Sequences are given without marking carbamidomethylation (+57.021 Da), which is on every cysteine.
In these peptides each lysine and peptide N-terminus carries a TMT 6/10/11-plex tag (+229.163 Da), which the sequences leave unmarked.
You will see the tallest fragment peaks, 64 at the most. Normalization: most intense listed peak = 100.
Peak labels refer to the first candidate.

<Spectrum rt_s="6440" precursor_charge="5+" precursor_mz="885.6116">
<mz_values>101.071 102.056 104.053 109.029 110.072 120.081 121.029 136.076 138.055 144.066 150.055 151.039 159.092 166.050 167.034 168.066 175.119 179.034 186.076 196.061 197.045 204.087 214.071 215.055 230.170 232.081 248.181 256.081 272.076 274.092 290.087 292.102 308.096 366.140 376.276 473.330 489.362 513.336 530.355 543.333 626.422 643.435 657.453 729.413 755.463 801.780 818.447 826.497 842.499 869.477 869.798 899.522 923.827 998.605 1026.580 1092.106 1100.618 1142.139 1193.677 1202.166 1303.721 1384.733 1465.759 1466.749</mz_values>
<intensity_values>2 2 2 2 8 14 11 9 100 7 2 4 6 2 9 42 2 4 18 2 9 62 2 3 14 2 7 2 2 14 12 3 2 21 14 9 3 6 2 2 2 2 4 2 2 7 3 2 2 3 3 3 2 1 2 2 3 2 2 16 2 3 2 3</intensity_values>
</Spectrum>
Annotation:
- 376.276: y1
- 513.336: y2
- 626.422: y3
- 755.463: y4
- 826.497: y5
- 1026.580: y7
- 138.055: HexNAc fragment
- 144.066: HexNAc fragment
- 168.066: HexNAc-2H2O
- 186.076: HexNAc-H2O
- 204.087: HexNAc
- 366.140: HexHexNAc
- 801.780: Y1+++
- 869.477: Y2+++
- 1100.618: Y0++
- 1202.166: Y1++
- 1384.733: Y3++
- 1465.759: Y4++
- 102.056: imm. E
- 110.072: imm. H
- 120.081: imm. F
- 230.170: cleaved tag
Rank 1: GLGFNLTELAEAEIHK plus an N-glycan near 2223 Da; its composition is open, taking the precursor as the M+1 isotope peak
Estimated confidence: high, 90%
Alternatives: none in contention

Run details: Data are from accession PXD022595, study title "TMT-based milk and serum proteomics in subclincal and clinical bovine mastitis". Origin (species): Bos taurus. Naturally occurring bovine mastitis was studied by quantifying milk and serum proteome changes in healthy cows, cows with subclinical mastitis and cows with clinical mastitis. Samples from individual cows were TMT sixplex labelled together with a pooled internal standard and analysed by shotgun LC-MS/MS; these runs are the serum sets. Conditions of this sample: material: serum. Proteins were proteolysed with trypsin. Instrument: Q Exactive.